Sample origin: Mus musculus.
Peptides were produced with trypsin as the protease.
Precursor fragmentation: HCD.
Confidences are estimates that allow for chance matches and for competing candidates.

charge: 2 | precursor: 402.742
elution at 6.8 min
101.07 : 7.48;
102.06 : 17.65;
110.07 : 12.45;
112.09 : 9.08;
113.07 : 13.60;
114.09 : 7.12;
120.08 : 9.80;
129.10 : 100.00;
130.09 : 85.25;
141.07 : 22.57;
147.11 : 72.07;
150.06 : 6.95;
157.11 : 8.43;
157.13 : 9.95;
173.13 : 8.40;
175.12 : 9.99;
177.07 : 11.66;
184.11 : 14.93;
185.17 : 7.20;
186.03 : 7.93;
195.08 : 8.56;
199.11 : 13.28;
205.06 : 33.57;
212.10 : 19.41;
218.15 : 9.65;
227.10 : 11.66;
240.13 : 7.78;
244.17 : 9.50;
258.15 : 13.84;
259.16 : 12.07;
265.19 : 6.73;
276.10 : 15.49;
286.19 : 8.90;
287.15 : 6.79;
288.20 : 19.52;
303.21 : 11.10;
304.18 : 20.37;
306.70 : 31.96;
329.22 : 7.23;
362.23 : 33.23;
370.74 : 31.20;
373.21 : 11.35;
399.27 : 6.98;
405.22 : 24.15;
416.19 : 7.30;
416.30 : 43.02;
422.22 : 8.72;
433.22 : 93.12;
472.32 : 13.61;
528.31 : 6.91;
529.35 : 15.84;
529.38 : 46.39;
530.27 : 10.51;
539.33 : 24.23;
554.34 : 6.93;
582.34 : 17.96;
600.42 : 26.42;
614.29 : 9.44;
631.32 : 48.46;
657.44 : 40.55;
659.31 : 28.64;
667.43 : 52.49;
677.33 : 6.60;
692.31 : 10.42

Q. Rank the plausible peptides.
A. M[Oxidation]GAILRK
How sure: secure, 99%

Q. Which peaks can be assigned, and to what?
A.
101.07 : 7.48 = n/a;
102.06 : 17.65 = n/a;
110.07 : 12.45 = n/a;
112.09 : 9.08 = imm R-17;
113.07 : 13.60 = n/a;
114.09 : 7.12 = n/a;
120.08 : 9.80 = n/a;
129.10 : 100.00 = y1-18;
130.09 : 85.25 = y1-17;
141.07 : 22.57 = b2-64;
147.11 : 72.07 = y1;
150.06 : 6.95 = n/a;
157.11 : 8.43 = n/a;
157.13 : 9.95 = n/a;
173.13 : 8.40 = n/a;
175.12 : 9.99 = n/a;
177.07 : 11.66 = a2;
184.11 : 14.93 = n/a;
185.17 : 7.20 = n/a;
186.03 : 7.93 = n/a;
195.08 : 8.56 = n/a;
199.11 : 13.28 = n/a;
205.06 : 33.57 = b2;
212.10 : 19.41 = b3-64;
218.15 : 9.65 = n/a;
227.10 : 11.66 = n/a;
240.13 : 7.78 = n/a;
244.17 : 9.50 = n/a;
258.15 : 13.84 = n/a;
259.16 : 12.07 = n/a;
265.19 : 6.73 = y4(2+);
276.10 : 15.49 = b3;
286.19 : 8.90 = y2-17;
287.15 : 6.79 = n/a;
288.20 : 19.52 = n/a;
303.21 : 11.10 = y2;
304.18 : 20.37 = n/a;
306.70 : 31.96 = n/a;
329.22 : 7.23 = y6(2+);
362.23 : 33.23 = n/a;
370.74 : 31.20 = prec-64(2+);
373.21 : 11.35 = n/a;
399.27 : 6.98 = y3-17;
405.22 : 24.15 = n/a;
416.19 : 7.30 = n/a;
416.30 : 43.02 = y3;
422.22 : 8.72 = n/a;
433.22 : 93.12 = n/a;
472.32 : 13.61 = n/a;
528.31 : 6.91 = n/a;
529.35 : 15.84 = n/a;
529.38 : 46.39 = y4;
530.27 : 10.51 = n/a;
539.33 : 24.23 = n/a;
554.34 : 6.93 = n/a;
582.34 : 17.96 = n/a;
600.42 : 26.42 = y5;
614.29 : 9.44 = n/a;
631.32 : 48.46 = n/a;
657.44 : 40.55 = y6;
659.31 : 28.64 = n/a;
667.43 : 52.49 = n/a;
677.33 : 6.60 = n/a;
692.31 : 10.42 = n/a